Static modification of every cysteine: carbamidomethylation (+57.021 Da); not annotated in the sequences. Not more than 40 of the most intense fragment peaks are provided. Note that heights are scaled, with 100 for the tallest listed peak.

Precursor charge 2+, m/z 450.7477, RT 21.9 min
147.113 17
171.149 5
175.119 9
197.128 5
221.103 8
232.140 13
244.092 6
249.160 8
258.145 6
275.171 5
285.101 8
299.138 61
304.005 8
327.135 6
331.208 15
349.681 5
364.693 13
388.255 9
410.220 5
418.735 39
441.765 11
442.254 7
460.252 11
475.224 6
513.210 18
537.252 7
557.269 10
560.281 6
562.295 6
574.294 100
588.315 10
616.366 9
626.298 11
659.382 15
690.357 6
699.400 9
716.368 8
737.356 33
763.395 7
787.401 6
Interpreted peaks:
mz,ion
175.119,y1 +R
232.140,y2 +G
475.224,y4 +QD
588.315,y5 +I
716.368,y6 +Q
787.401,y7 +A
349.681,y6-H2O++
Leading candidate: IAQIQDGR 90%
Mods: none; Formula: C37H65N13O13; Error: -1.8 ppm; Explained intensity: 10%; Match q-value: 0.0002; Protein: Transmembrane protein 132B (TMEM132B, E1BKR8); Residues: 618-625; Taxon: Bos taurus; Observed mass: 899.481 Da; Order not shown by the fragments: Q5-D6

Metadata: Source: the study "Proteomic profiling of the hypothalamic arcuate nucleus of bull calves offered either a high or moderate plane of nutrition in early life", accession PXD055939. Origin (species): Bos taurus. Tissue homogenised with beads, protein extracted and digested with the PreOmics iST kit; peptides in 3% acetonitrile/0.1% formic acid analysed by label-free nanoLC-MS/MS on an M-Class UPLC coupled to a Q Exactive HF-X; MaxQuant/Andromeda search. Experimental condition: material: hypothalamic arcuate nucleus. The digesting enzyme was trypsin. Fragmentation mode: HCD.